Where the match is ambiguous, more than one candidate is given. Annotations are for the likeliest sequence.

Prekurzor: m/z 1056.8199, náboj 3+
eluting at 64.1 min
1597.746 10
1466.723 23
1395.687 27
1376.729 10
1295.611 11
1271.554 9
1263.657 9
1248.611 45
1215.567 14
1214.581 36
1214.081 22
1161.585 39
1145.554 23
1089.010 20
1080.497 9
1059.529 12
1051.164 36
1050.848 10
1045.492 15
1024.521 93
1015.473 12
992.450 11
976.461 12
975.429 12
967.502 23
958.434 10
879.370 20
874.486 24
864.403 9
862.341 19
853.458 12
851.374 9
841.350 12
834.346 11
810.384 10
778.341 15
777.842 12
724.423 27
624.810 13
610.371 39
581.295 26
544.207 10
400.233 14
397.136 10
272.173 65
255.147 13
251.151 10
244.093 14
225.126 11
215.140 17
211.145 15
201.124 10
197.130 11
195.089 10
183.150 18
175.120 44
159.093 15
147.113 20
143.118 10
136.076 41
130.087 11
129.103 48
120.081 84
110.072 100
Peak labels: 175.120 [y1 +R], 272.173 [y2 +P], 400.233 [y3 +Q], 610.371 [y5 +PL], 724.423 [y6 +N], 853.458 [y7 +E], 967.502 [y8 +N], 1024.521 [y9 +G], 1161.585 [y10 +H], 581.295 [y10 2+], 1248.611 [y11 +S], 624.810 [y11 2+], 1395.687 [y12 +F], 1466.723 [y13 +A], 1597.746 [y14 +M], 1015.473 [y18 2+], 1089.010 [y19 2+ +F], 1145.554 [y20 2+ +L], 1214.081 [y21 2+ +H], 1295.611 [y22 2+ +Y], 244.093 [b2 +QD], 879.370 [b7], 992.450 [b8 +L], 255.147 [y2-NH3], 864.403 [y15-NH3 2+], 1080.497 [y19-NH3 2+], 862.341 [b7-NH3], 975.429 [b8-NH3], 777.842 [b13-NH3 2+], 851.374 [a7], 183.150 [PL-CO internal], 195.089 [HG internal], 211.145 [PL internal], 251.151 [HL internal], 110.072 [immonium H], 120.081 [immonium F], 136.076 [immonium Y], 778.341 [b13-NH3 2+ isotope], 1214.581 [y21 2+ isotope]
Sequence: QDSTFYHLFNGNFMAFSHGNENPLQPR [99%]
Monoisotopic mass: 3167.4308 Da
Error: +2.2 ppm
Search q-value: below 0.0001
Observed mass: 3167.438 Da
Stretches of unproven order: Q1-D2, S3-F5, N10-F13, P23-L24

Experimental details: The protease here was trypsin. Fragmented using HCD.